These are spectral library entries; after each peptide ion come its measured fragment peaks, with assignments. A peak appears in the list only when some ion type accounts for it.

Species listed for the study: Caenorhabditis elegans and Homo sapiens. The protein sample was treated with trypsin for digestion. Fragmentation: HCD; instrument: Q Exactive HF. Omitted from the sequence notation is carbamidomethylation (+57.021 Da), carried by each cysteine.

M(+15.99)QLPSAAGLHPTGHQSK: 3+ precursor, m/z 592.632
1. {129.102, 21} y1-H2O
2. {130.086, 9} y1-NH3
3. {147.113, 15} y1
4. {157.097, 8} internal PS-CO
5. {167.082, 13} internal PS-H2O
6. {183.148, 7} internal LP-CO
7. {185.092, 12} internal PS
8. {211.143, 10} internal LP
9. {212.102, 25} b2-CH4SO
10. {216.134, 8} y2-H2O
11. {234.144, 25} y2
12. {238.118, 12} internal PSA-H2O
13. {251.150, 12} internal LH
14. {256.128, 17} internal PSA
15. {258.089, 20} b2-H2O
16. {259.073, 54} b2-NH3
17. {276.101, 100} b2
18. {325.187, 41} b3-CH4SO
19. {327.166, 13} internal PSAA
20. {344.193, 9} y3-H2O
21. {345.178, 10} y3-NH3
22. {362.201, 7} y3
23. {371.174, 10} b3-H2O
24. {384.189, 8} internal PSAAG
25. {389.185, 51} b3
26. {393.184, 8} internal HPTG
27. {497.269, 12} internal PSAAGL
28. {499.259, 8} y4
29. {521.245, 16} internal PTGHQ
30. {556.276, 12} y5
31. {657.329, 12} y6
32. {694.357, 11} y14^2
33. {694.856, 13} y14^2 iso1
34. {736.369, 14} y7-H2O
35. {754.383, 84} y7
36. {873.429, 11} y8-H2O
37. {891.440, 12} y8
38. {1004.492, 5} b10-H2O
39. {1061.546, 13} y10
Certainty: almost certain, 99%

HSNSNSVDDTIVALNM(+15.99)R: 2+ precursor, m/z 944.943
1. {175.118, 29} y1
2. {225.098, 100} b2
3. {549.281, 13} y4
4. {556.317, 30} y5-CH4SO
5. {620.315, 29} y5
6. {719.382, 19} y6
7. {841.337, 15} b8
8. {869.518, 28} y8-CH4SO
9. {956.374, 13} b9
10. {1163.579, 17} y10
11. {1269.571, 20} b12
12. {1285.671, 17} y12-CH4SO
13. {1600.787, 27} y15-CH4SO
14. {1664.767, 17} y15
Certainty: almost certain, 99%

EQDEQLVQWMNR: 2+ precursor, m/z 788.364
1. {175.119, 77} y1
2. {240.098, 64} b2-H2O
3. {258.107, 33} b2
4. {289.162, 19} y2
5. {355.124, 61} b3-H2O
6. {420.203, 25} y3
7. {484.167, 18} b4-H2O
8. {606.282, 50} y4
9. {734.342, 79} y5
10. {833.401, 100} y6
11. {946.496, 38} y7
12. {1074.545, 26} y8
13. {1301.596, 20} y10-NH3
14. {1318.624, 23} y10
Certainty: almost certain, 99%